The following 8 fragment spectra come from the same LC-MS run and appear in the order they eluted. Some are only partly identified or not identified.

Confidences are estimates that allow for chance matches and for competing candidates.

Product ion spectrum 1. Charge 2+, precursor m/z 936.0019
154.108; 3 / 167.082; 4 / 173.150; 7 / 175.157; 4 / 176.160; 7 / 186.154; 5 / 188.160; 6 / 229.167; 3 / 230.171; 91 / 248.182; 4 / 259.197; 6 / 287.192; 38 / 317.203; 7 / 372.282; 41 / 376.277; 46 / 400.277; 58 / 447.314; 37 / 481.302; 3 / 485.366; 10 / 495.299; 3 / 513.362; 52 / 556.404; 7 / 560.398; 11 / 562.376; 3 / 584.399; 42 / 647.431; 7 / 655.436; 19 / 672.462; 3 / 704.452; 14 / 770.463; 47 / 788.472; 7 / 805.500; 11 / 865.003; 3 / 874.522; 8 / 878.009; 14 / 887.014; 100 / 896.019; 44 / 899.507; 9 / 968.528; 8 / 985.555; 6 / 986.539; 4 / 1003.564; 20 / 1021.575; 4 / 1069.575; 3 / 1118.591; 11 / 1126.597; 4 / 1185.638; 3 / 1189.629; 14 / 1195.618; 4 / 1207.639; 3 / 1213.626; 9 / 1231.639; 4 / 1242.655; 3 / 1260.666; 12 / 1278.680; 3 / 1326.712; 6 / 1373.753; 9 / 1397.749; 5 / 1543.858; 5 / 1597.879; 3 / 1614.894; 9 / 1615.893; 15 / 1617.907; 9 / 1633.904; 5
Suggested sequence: (+229.16)-GILAADES(+79.97)TGSIAK(+229.16) - 0.95; else (+229.16)-GILAADEST(+79.97)GSIAK(+229.16) - 0.05
PTMs: a TMT 6/10/11-plex tag on the N-terminus, phosphorylation on S8 and a TMT 6/10/11-plex tag on K14 | Molecular formula: C72[13C]8H138N17[15N]2O29P | Theoretical neutral mass: 1869.9855 Da | Precursor error: +2.0 ppm | Residues whose order the peaks leave open: none
Peak annotations, taking the likeliest candidate:
y1: 376.277
y2: 447.314
y3: 560.398
y4: 647.431
y5: 704.452
y6: 805.500
b1: 287.192
b2: 400.277
b3: 513.362
b4: 584.399
b5: 655.436
b6: 770.463
b7: 899.507
y6-NH3: 788.472
y7-H3PO4: 874.522
y8-H3PO4: 1003.564
y9-H3PO4: 1118.591
y10-H3PO4: 1189.629
y11-H3PO4: 1260.666
y12-H3PO4: 1373.753
b8-H3PO4: 968.528
b9-H3PO4: 1069.575
b10-H3PO4: 1126.597
b11-H3PO4: 1213.626
b12-H3PO4: 1326.712
b13-H3PO4: 1397.749
a1: 259.197
a2: 372.282
a3: 485.366
a4: 556.404
precursor-H3PO4^2+: 887.014
cleaved tag: 230.171

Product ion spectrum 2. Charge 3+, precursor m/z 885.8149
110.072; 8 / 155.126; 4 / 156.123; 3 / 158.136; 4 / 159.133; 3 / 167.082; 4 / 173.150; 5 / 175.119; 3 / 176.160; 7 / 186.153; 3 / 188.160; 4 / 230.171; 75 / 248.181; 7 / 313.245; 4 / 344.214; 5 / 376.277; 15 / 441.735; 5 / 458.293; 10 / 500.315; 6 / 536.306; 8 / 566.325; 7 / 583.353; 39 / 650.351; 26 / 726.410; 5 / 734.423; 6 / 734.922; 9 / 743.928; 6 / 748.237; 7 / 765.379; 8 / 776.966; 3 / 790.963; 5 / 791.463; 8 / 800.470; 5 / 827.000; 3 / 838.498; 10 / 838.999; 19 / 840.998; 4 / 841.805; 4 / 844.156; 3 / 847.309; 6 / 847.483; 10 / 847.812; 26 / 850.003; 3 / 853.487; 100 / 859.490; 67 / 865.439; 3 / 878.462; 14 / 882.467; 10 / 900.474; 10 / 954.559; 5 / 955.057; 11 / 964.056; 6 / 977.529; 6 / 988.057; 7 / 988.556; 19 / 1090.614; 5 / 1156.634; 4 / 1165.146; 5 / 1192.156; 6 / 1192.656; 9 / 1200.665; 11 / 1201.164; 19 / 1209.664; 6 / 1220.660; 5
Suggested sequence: (+229.16)-NRT(+79.97)PSDVK(+229.16)ELVLDNC(+57.02)K(+229.16) - 0.95
PTMs: a TMT 6/10/11-plex tag on the N-terminus, phosphorylation on T3, a TMT 6/10/11-plex tag on K8, carbamidomethylation on C15 and a TMT 6/10/11-plex tag on K16 | Molecular formula: C102[13C]12H195N27[15N]3O37PS | Theoretical neutral mass: 2654.4071 Da | Precursor error: +5.9 ppm | Residues whose order the peaks leave open: P4-D6, V7-E9
Peak annotations:
y1: 376.277
y2: 536.306
y3: 650.351
y4: 765.379
y5: 878.462
y6: 977.529
y7: 1090.614
y10^2+: 838.498
y13^2+: 988.057
b1: 344.214
b2: 500.315
b3-H3PO4: 583.353
b6-H3PO4: 882.467
b6-H3PO4^2+: 441.735
b9-H3PO4^2+: 734.423
b10-H3PO4^2+: 790.963
b13-H3PO4^2+: 954.559
cleaved tag: 230.171
b9-H3PO4^2+ isotope: 734.922
b10-H3PO4^2+ isotope: 791.463
y10^2+ isotope: 838.999
b13-H3PO4^2+ isotope: 955.057

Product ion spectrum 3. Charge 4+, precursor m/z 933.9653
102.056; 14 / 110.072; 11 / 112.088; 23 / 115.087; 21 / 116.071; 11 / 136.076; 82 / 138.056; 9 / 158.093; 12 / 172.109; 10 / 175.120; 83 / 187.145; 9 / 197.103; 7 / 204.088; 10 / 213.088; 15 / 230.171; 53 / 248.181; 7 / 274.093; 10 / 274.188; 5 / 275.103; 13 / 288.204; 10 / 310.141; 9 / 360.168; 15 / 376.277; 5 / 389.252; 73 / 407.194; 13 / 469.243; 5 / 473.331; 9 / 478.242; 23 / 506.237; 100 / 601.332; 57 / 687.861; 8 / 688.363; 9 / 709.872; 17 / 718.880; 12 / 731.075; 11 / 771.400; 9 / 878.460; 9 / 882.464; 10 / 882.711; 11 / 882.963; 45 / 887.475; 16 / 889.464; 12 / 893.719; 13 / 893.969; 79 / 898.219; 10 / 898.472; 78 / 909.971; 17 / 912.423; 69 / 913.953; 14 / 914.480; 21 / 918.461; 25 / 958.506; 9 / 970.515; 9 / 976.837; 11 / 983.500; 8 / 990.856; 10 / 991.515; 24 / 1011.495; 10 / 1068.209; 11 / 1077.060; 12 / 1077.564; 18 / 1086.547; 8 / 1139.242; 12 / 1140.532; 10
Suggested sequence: (+42.01)-SYGRPPPDVEGM(+15.99)TSLK(+229.16)VDNLTYRT(+79.97)SPDTLR - 0.30; else (+42.01)-SYGRPPPDVEGM(+15.99)TSLK(+229.16)VDNLTYRTS(+79.97)PDTLR - 0.20; else (+42.01)-SYGRPPPDVEGM(+15.99)TS(+79.97)LK(+229.16)VDNLTYRTSPDTLR - 0.15; else (+42.01)-SYGRPPPDVEGM(+15.99)T(+79.97)SLK(+229.16)VDNLTYRTSPDTLR - 0.10
Peak annotations, taking the likeliest candidate:
y1: 175.120
y2: 288.204
y3: 389.252
y5: 601.332
y6: 688.363
b4: 506.237
b8: 912.423
b9: 1011.495
b10: 1140.532
y1-NH3: 158.093
y7-H3PO4: 771.400
y12-H3PO4^2+: 709.872
b2-H2O: 275.103
a1: 102.056
a4: 478.242
a9: 983.500
PD internal: 213.088
PPD internal: 310.141
PPPD internal: 407.194
R-NH3 immonium: 112.088
Y immonium: 136.076
cleaved tag: 230.171

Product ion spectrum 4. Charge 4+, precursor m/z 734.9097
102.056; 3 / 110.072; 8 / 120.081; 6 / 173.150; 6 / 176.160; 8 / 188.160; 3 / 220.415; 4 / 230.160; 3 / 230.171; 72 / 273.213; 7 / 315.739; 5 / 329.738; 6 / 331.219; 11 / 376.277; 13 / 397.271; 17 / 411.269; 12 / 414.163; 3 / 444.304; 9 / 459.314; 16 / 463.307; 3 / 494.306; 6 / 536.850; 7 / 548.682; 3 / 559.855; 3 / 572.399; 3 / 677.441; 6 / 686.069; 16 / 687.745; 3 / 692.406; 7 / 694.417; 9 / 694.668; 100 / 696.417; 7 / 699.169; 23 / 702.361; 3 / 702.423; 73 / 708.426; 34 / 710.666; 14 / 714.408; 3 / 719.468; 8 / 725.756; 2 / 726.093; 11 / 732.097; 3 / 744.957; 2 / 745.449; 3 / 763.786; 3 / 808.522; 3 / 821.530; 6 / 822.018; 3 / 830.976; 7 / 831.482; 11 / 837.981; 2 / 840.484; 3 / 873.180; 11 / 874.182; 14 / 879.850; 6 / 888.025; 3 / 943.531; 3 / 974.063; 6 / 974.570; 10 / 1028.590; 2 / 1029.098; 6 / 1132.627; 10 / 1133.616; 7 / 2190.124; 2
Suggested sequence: (+229.16)-AK(+229.16)YPS(+79.97)LGQK(+229.16)PGGSDFLM(+15.99)K(+229.16) - 0.85; else (+229.16)-AK(+229.16)YPSLGQK(+229.16)PGGS(+79.97)DFLM(+15.99)K(+229.16) - 0.05
PTMs: a TMT 6/10/11-plex tag on the N-terminus, a TMT 6/10/11-plex tag on K2, phosphorylation on S5, a TMT 6/10/11-plex tag on K9, oxidation on M17 and a TMT 6/10/11-plex tag on K18 | Molecular formula: C119[13C]16H219N26[15N]4O37PS | Theoretical neutral mass: 2935.6054 Da | Precursor error: +1.5 ppm | Residues whose order the peaks leave open: A1-K2, P4-M17
Peak annotations, taking the likeliest candidate:
y1: 376.277
b2^2+: 329.738
b3: 821.530
b3^2+: 411.269
y2-CH4SO: 459.314
y3-CH4SO: 572.399
y4-CH4SO: 719.468
y9-CH4SO: 1132.627
b5-H3PO4^2+: 494.306
b9-H3PO4^2+: 822.018
b14-H3PO4^2+: 1028.590
a1: 273.213
F immonium: 120.081
cleaved tag: 230.171
b14-H3PO4^2+ isotope: 1029.098

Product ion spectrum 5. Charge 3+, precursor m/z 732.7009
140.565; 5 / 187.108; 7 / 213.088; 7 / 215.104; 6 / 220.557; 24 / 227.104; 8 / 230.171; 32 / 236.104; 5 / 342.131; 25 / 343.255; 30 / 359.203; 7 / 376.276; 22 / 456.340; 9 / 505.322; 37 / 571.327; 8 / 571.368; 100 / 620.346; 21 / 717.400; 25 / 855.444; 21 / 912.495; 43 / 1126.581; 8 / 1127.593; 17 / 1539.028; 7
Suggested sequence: (+229.16)-LLDPEDVDVSS(+79.97)PDEK(+229.16) - 0.75; else (+229.16)-LLDPEDVDVS(+79.97)SPDEK(+229.16) - 0.25
Peak annotations, taking the likeliest candidate:
y1: 376.276
y2: 505.322
y3: 620.346
y4: 717.400
y4^2+: 359.203
b1: 343.255
b2: 456.340
b3: 571.368
b6: 912.495
b8: 1126.581
VS internal: 187.108
DP internal: 213.088
DV internal: 215.104
PE internal: 227.104
DPE internal: 342.131
cleaved tag: 230.171

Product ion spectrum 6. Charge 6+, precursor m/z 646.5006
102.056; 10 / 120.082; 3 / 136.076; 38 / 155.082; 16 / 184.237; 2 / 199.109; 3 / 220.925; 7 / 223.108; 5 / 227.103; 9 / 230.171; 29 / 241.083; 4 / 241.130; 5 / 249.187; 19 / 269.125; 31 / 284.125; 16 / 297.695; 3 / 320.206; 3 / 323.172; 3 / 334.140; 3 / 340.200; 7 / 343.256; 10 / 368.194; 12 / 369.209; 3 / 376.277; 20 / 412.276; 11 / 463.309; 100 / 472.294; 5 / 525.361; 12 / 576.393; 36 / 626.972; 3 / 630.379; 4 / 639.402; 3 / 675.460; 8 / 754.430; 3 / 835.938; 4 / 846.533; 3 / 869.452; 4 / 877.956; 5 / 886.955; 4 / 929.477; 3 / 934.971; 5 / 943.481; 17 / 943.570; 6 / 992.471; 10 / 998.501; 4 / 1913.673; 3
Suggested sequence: (+229.16)-IS(+79.97)LNDDEEEK(+229.16)GTNPEGLSYSTLPGNVISK(+229.16) - 0.99
PTMs: a TMT 6/10/11-plex tag on the N-terminus, phosphorylation on S2, a TMT 6/10/11-plex tag on K10 and a TMT 6/10/11-plex tag on K29 | Molecular formula: C156[13C]12H273N37[15N]3O61P | Theoretical neutral mass: 3872.9541 Da | Precursor error: +1.5 ppm | Residues whose order the peaks leave open: S2-N13, P14-L22, G24-N25
Peak annotations:
y1: 376.277
y2: 463.309
y3: 576.393
y4: 675.460
y6: 846.533
y7^2+: 472.294
b1: 343.256
b13^2+: 992.471
b2-H3PO4: 412.276
b3-H3PO4: 525.361
b4-H3PO4: 639.402
b5-H3PO4: 754.430
b6-H3PO4: 869.452
b7-H3PO4: 998.501
b11-H3PO4^2+: 835.938
b13-H3PO4^2+: 943.481
PG internal: 155.082
PE-CO internal: 199.109
PE internal: 227.103
PGN internal: 269.125
PEG internal: 284.125
PGNV internal: 368.194
K(+229.16)GTN internal: 630.379
E immonium: 102.056
Y immonium: 136.076
cleaved tag: 230.171

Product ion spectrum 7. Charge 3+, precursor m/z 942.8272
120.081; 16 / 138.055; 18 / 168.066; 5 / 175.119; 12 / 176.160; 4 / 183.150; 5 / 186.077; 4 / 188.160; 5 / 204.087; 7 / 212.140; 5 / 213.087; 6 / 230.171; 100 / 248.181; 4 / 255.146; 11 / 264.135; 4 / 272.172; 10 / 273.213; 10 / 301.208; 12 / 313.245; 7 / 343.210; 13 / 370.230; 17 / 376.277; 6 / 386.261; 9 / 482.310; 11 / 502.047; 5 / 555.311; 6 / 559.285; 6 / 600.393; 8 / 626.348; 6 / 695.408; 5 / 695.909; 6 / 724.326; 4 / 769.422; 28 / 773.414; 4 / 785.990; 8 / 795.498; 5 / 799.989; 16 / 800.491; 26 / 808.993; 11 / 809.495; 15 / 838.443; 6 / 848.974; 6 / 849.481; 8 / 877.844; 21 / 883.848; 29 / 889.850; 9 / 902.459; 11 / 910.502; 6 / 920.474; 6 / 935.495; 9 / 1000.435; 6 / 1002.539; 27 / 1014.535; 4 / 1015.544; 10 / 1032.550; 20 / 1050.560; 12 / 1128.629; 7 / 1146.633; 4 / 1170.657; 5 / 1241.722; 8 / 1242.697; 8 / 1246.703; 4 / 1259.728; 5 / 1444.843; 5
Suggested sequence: (+229.16)-AS(+79.97)GQAFELILK(+229.16)PPS(+79.97)PISEAPR - 0.99
PTMs: a TMT 6/10/11-plex tag on the N-terminus, phosphorylation on S2, a TMT 6/10/11-plex tag on K11 and phosphorylation on S14 | Molecular formula: C116[13C]8H204N28[15N]2O40P2 | Theoretical neutral mass: 2825.4535 Da | Precursor error: +2.2 ppm | Residues whose order the peaks leave open: S2-A5, F6-E7, L8-K11, P12-S14, P15-I16, S17-E18
Peak annotations:
y1: 175.119
y2: 272.172
y3: 343.210
y5: 559.285
y7: 769.422
b1: 301.208
b5: 724.326
b7: 1000.435
b11^2+: 848.974
y2-NH3: 255.146
y8-H3PO4: 838.443
y9-H3PO4: 935.495
y10-H3PO4: 1032.550
y11-H3PO4^2+: 695.408
b2-H3PO4: 370.230
b4-H3PO4: 555.311
b5-H3PO4: 626.348
b6-H3PO4: 773.414
b7-H3PO4: 902.459
b8-H3PO4: 1015.544
b9-H3PO4: 1128.629
b10-H3PO4: 1241.722
b11-H3PO4^2+: 799.989
a1: 273.213
F immonium: 120.081
cleaved tag: 230.171
y11-H3PO4^2+ isotope: 695.909
b11-H3PO4^2+ isotope: 800.491
b11^2+ isotope: 849.481

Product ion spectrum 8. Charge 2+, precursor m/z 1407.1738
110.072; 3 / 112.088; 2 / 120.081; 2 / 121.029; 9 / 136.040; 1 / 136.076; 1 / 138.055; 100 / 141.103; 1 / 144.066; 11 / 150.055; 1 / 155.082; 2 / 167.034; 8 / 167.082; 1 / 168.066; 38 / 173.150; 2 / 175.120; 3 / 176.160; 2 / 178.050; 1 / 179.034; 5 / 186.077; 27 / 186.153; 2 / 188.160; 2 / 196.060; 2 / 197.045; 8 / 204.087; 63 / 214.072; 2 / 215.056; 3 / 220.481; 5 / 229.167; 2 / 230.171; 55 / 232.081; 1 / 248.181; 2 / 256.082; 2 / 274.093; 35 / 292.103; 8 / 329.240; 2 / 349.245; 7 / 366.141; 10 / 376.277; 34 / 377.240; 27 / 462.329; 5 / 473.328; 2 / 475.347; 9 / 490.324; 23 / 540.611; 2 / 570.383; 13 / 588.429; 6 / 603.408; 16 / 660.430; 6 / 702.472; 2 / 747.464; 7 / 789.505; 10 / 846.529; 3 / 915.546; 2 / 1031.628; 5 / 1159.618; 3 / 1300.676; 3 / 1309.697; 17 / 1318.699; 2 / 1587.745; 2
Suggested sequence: (+229.16)-FIIGSVS(+79.97)EDNS(+79.97)EDEISNLVK(+229.16) - 0.98
PTMs: a TMT 6/10/11-plex tag on the N-terminus, phosphorylation on S7, phosphorylation on S11 and a TMT 6/10/11-plex tag on K20 | Molecular formula: C110[13C]8H193N25[15N]2O47P2 | Theoretical neutral mass: 2812.3226 Da | Precursor error: +3.7 ppm | Residues whose order the peaks leave open: S7-D13, E14-I15
Peak annotations:
y1: 376.277
y2: 475.347
y3: 588.429
y4: 702.472
y5: 789.505
y7: 1031.628
b1: 377.240
b2: 490.324
b3: 603.408
b4: 660.430
b5: 747.464
b6: 846.529
b7-H3PO4: 915.546
b9-H3PO4: 1159.618
a1: 349.245
a2: 462.329
F immonium: 120.081
cleaved tag: 230.171

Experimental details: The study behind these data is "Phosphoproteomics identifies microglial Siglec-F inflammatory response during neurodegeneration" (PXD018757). Sampled organism(s): Mus musculus. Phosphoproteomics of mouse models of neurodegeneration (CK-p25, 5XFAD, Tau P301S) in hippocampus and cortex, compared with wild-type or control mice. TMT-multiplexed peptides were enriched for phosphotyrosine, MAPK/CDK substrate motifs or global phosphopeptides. Experimental condition: method: TMT labelled, phosphopeptide enrichment, LC-MS/MS. The peptides come from proteins digested with trypsin. Peptides were fragmented with HCD.